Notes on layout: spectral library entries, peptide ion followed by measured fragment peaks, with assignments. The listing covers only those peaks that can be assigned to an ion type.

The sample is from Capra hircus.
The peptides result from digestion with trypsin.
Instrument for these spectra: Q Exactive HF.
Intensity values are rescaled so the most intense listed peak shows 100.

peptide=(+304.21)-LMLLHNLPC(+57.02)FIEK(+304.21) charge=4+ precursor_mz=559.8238
(1026.59 12) <b6> / (893.48 12) <b12 2+> / (775.50 37) <b4> / (698.88 10) <b9 2+>
(662.41 23) <b3> / (580.35 27) <y2> / (570.35 47) <b7 2+> / (562.35 22) <y2-H2O>
(549.34 21) <b2> / (513.81 100) <b6 2+> / (456.79 58) <b5 2+> / (451.32 43) <y1>
(418.29 17) <b1> / (110.07 69) <imm H> / (102.05 12) <imm E>
Probability: 99%

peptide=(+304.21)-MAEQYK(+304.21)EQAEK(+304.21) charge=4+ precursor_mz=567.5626
(927.45 8) <b5> / (908.49 5) <y5> / (764.39 42) <b4> / (762.42 7) <y4-NH3>
(736.39 8) <a4> / (725.41 4) <int(YK(+304.21)E)> / (651.39 21) <y3> / (636.33 42) <b3>
(608.34 7) <a3> / (580.36 22) <y2> / (562.35 19) <y2-H2O> / (507.29 56) <b2>
(479.29 8) <a2> / (451.31 43) <y1> / (436.25 83) <b1> / (408.25 11) <a1>
(329.15 5) <int(AEQ)> / (305.21 46) <tag ion> / (258.11 7) <int(EQ)> / (240.10 16) <int(EQ-H2O)>
(201.09 17) <int(AE)> / (173.09 9) <int(AE-CO)> / (136.08 100) <imm Y> / (104.05 8) <imm M>
(102.05 47) <imm E> / (101.07 34) <imm Q>
Probability: 99%

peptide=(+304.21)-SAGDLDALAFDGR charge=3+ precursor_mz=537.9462
(934.48 16) <b7> / (864.42 21) <y8> / (863.44 51) <b6> / (845.42 7) <b6-H2O>
(749.40 17) <y7> / (748.41 10) <b5> / (678.36 24) <y6> / (635.33 100) <b4>
(617.32 5) <b4-H2O> / (565.27 64) <y5> / (520.30 11) <b3> / (494.24 28) <y4>
(477.21 7) <y4-NH3> / (445.27 5) <b2-H2O> / (392.24 25) <b1> / (347.17 9) <y3>
(334.14 5) <int(AFD)> / (330.14 9) <y3-NH3> / (300.15 6) <int(LDA)> / (244.09 5) <int(AGD)>
(232.14 99) <y2> / (229.12 13) <int(DL)> / (219.11 5) <int(AF)> / (215.11 13) <y2-NH3>
(201.12 9) <int(DL-CO)> / (191.12 9) <int(AF-CO)> / (187.07 5) <int(DA)> / (185.13 13) <int(AL)>
(175.12 22) <y1> / (159.08 9) <int(DA-CO)> / (158.09 21) <y1-NH3> / (157.13 19) <int(AL-CO)>
(112.09 6) <imm R-NH3>
Probability: 99%

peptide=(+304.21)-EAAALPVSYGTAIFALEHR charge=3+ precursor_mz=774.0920
(1364.70 15) <y12> / (1114.61 24) <y10> / (1096.58 7) <y10-H2O> / (1025.58 6) <b8-H2O>
(956.54 18) <y8> / (885.49 12) <y7> / (772.41 25) <y6> / (760.45 78) <b5>
(732.46 10) <a5> / (647.36 100) <b4> / (625.34 14) <y5> / (576.32 41) <b3>
(554.31 11) <y4> / (505.29 16) <b2> / (434.25 18) <b1> / (312.18 20) <y2>
(284.16 9) <int(PVS)> / (266.15 19) <int(PVS-H2O)> / (251.10 6) <int(SY)> / (223.11 14) <int(SY-CO)>
(197.13 10) <int(PV)> / (175.12 24) <y1> / (169.13 20) <int(PV-CO)> / (136.08 32) <imm Y>
(110.07 14) <imm H>
Probability: 99%